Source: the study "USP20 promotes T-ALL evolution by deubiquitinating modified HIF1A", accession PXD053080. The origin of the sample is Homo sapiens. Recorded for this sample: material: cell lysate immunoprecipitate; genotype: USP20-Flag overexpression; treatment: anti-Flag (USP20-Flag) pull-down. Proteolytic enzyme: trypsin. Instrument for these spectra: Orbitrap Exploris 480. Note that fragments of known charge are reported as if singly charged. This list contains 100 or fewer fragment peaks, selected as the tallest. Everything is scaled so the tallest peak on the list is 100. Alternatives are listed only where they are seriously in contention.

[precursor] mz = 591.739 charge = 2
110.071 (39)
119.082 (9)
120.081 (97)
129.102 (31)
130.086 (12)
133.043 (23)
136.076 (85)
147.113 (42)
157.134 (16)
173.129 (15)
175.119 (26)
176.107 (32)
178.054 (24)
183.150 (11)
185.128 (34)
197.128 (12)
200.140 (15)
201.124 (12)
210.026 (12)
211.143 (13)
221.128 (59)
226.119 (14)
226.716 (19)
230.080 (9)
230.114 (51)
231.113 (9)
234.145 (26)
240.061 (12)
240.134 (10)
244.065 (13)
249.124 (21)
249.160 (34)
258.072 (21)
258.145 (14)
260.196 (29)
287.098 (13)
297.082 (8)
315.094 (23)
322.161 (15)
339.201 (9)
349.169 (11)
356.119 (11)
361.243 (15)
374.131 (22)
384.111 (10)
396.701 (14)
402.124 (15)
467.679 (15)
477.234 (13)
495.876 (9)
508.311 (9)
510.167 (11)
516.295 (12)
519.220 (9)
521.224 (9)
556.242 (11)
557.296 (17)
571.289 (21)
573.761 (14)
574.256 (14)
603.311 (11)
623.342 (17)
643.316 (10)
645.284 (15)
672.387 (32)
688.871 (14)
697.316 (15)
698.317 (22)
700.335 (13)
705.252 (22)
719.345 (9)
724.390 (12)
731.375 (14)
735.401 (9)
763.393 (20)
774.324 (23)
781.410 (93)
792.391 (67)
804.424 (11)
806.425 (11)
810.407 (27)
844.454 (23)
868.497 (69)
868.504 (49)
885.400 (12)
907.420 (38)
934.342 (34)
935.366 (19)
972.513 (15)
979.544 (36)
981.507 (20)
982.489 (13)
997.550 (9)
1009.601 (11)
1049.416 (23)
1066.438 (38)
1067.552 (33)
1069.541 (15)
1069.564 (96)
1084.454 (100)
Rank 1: FTC(cam)EMFHPN
Confidence in the match: low, 45%
Neutral mass: 1181.463 Da
Ions assigned: 230.114 (y2); 645.284 (y5); 774.324 (y6); 934.342 (y7); 467.679 (y7++); 249.124 (b2); 231.113 (b2-H2O); 935.366 (b7-H2O); 221.128 (a2); 110.071 (immonium H); 120.081 (immonium F); 133.043 (immonium C(cam))